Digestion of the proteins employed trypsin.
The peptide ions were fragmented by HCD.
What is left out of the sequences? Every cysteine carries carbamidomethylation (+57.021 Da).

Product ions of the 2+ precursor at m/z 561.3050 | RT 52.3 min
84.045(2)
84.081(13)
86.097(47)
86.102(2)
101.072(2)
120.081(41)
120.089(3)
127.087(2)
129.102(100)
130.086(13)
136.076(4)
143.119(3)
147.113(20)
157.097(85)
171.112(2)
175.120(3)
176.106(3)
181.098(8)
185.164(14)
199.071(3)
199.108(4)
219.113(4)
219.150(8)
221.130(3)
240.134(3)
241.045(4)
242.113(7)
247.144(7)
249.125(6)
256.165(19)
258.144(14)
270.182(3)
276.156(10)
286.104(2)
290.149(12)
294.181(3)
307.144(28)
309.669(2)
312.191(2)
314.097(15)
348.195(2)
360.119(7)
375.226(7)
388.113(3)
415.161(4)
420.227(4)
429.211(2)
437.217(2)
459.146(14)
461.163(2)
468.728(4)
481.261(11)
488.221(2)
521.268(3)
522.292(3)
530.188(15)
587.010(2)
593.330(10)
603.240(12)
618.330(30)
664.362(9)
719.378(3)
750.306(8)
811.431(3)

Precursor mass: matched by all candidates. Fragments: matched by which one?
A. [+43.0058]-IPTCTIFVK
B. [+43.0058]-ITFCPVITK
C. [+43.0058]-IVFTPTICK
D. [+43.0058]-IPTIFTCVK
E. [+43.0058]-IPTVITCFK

C
For the b and y ions, the match counts are 2 for A, 3 for B, 9 for C, 2 for D and 3 for E.

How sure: 99%
Fragment ions: 129.102 [a1], 157.097 [b1], 86.097 [imm L/I], 120.081 [imm F], 618.330 [y5], 307.144 [y2], 147.113 [y1], 256.165 [b2], 130.086 [y1-NH3], 84.081 [imm K-NH3], 219.150 [internal VF-CO], 181.098 [internal TP-H2O], 247.144 [internal VF], 249.125 [internal FT], 199.108 [internal TP], 420.227 [y3], 294.181 [internal PTI-H2O], 719.378 [y6], 221.130 [internal FT-CO], 521.268 [y4], 171.112 [internal TP-CO], 309.669 [y5++], 312.191 [internal PTI]